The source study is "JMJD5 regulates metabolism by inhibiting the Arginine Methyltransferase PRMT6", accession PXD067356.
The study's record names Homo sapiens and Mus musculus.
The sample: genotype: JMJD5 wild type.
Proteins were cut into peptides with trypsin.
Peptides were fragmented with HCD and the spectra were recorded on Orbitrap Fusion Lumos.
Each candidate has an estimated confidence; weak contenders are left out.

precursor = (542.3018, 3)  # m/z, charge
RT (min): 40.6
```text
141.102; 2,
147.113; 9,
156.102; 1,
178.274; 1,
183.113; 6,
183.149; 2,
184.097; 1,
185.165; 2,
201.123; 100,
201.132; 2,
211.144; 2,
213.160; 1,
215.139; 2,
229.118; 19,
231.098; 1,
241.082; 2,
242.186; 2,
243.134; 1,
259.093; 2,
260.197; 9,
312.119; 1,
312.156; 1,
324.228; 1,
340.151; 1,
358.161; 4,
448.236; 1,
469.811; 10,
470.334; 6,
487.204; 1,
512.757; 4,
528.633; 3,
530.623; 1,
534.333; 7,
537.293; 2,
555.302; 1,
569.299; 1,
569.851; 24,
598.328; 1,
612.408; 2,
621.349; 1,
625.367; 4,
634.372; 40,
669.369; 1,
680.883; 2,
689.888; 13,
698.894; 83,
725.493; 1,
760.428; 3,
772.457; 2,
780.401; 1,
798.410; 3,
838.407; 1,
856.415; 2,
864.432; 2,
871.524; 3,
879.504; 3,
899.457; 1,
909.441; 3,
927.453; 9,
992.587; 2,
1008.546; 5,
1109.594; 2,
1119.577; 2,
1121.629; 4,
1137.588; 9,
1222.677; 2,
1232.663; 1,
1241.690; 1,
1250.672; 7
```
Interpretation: DLEEAEGRLAAPLLK (0.99)
PTMs: none
Matched intensity: 77%
Cleavages seen: 10 of 14
Organism: Homo sapiens
Precursor neutral mass: 1623.884 Da
Residues whose order the peaks leave open: D1-L2, G7-R8, P12-L13
Ions assigned: 147.113 y1; 183.149 PL-CO internal; 201.123 a2; 211.144 PL internal; 215.139 LE-CO internal; 229.118 b2; 231.098 EE-CO internal; 241.082 EE-H2O internal; 242.186 y2-H2O; 243.134 LE internal; 259.093 EE internal; 260.197 y2; 324.228 PLL internal; 340.151 b3-H2O; 358.161 b3; 469.811 y9++; 470.334 y4; 487.204 b4; 534.333 y10++; 569.851 y11++; 612.408 y6; 625.367 y12-H2O++; 634.372 y12++; 689.888 y13-H2O++; 698.894 y13++; 725.493 y7